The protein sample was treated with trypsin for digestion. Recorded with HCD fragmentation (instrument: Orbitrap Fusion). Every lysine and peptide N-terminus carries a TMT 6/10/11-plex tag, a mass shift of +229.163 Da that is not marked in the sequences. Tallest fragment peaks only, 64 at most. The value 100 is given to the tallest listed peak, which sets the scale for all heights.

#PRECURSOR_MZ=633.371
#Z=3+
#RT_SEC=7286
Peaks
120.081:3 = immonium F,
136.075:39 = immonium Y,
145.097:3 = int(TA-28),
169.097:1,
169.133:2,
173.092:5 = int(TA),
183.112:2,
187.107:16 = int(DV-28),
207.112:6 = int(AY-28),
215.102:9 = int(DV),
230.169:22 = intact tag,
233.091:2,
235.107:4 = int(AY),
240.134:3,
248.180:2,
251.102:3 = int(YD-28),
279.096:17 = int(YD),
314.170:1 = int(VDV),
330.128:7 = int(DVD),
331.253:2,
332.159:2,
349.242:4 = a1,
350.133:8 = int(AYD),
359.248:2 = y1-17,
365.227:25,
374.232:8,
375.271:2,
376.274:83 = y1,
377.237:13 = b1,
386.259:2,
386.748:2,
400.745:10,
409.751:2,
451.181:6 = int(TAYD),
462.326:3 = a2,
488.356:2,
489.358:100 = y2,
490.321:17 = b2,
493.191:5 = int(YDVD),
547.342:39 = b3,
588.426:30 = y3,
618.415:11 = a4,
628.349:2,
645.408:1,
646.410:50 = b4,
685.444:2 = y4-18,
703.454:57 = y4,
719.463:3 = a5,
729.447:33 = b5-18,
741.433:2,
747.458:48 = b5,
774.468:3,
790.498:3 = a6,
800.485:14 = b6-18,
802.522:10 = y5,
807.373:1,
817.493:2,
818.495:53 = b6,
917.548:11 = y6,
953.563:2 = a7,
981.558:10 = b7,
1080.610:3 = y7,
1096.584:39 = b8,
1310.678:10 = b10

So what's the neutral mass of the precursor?
1897.091 Da; that is (m/z − 1.00728) times 3.

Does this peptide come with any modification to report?
No modification to report.

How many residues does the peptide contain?
13 residues long.

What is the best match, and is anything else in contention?
FIGVTAYDVDVLK
Reliability: very strong

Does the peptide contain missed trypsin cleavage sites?
No, none.

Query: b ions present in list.
b1, b2, b3, b4, b5, b6, b7, b8 and b10.

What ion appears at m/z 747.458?
m/z 747.458 corresponds to b5, i.e. the first 5 residues (FIGVT), charge 1+.

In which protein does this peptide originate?
GH17980p (Dmel\CG3397, Q9VGF1), residues 175 to 187; it is shared, with other genes numbering 2.